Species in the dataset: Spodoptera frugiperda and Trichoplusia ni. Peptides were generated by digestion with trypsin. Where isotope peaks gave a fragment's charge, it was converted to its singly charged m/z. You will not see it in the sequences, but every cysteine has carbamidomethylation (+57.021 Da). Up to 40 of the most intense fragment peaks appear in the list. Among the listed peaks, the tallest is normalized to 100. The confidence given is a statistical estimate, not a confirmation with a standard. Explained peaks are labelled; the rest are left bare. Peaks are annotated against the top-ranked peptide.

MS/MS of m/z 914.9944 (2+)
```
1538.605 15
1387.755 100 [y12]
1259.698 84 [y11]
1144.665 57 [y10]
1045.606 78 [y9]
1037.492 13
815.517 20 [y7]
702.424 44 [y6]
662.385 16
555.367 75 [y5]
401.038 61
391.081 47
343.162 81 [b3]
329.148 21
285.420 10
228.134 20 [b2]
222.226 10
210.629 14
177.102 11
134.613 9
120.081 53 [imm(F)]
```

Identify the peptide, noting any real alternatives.
1. LNDVQDVETLFPGLLR, 99%

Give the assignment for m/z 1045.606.
Peak at m/z 1045.606, assigned y9: the last 9 residues (ETLFPGLLR), charge 1+.

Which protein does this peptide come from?
Inorganic pyrophosphatase (LOC113500459, A0A7E5W8Q6, Trichoplusia ni), residues 218 to 233.